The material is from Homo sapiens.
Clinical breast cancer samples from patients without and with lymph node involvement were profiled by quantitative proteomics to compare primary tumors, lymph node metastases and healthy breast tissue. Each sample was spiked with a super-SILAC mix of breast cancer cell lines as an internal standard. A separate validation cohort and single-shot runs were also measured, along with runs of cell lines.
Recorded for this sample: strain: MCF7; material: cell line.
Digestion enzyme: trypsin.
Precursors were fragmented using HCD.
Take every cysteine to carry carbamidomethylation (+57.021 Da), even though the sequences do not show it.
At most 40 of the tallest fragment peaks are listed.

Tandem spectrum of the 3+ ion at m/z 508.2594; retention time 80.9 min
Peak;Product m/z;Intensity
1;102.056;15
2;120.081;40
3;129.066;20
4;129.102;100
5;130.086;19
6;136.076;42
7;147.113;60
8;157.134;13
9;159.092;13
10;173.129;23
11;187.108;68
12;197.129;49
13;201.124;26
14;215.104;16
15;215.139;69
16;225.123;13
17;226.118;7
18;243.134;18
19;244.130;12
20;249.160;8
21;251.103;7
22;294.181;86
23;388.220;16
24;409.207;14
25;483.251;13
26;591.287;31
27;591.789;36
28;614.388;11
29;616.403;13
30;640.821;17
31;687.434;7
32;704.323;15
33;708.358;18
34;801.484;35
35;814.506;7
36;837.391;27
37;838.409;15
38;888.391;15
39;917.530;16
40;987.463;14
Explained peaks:
y1	147.113
y2	294.181
y3	409.207
y6	708.358
y7	837.391
y8 2+	483.251
y10 2+	591.287
y11 2+	640.821
b2	243.134
y1-H2O	129.102
y1-NH3	130.086
b2-H2O	225.123
a1	102.056
a2	215.139
VT-CO internal	173.129
VT internal	201.124
DK internal	244.130
Imm-F	120.081
y10 2+ M+1	591.789
Likeliest peptide: EIVTDKEDALDFK 80%; else EIVTDKQ[Deamidated]DALDFK 10%